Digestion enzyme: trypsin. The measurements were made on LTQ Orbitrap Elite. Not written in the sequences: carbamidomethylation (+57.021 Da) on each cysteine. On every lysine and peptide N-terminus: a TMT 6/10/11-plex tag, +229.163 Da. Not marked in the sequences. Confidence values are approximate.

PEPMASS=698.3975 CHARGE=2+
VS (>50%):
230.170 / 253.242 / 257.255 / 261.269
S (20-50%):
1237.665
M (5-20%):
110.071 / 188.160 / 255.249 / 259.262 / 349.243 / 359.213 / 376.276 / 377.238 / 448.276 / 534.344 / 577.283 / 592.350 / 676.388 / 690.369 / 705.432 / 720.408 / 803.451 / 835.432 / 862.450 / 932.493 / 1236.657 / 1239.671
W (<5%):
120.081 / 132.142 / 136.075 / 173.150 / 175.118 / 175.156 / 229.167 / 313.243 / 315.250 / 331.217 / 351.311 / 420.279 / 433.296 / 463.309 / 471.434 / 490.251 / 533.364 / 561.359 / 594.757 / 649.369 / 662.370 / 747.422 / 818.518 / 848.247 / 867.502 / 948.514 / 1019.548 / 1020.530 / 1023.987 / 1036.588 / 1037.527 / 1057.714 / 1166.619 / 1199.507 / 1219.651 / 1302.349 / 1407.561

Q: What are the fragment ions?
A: 376.276: y(1) | 433.296: y(2) | 534.344: y(3) | 649.369: y(4) | 720.408: y(5) | 835.432: y(6) | 948.514: y(7) | 1019.548: y(8) | 377.238: b(1) | 448.276: b(2) | 561.359: b(3) | 676.388: b(4) | 747.422: b(5) | 862.450: b(6) | 349.243: a(1) | 420.279: a(2) | 533.364: a(3) | 120.081: Imm-F | 230.170: whole tag

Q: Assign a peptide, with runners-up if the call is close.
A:
1. FAIDADTGK: secure, 99%

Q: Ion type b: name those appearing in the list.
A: b1, b2, b3, b4, b5 and b6.

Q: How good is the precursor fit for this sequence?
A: Error -0.5 ppm vs. calculated m/z 698.3978.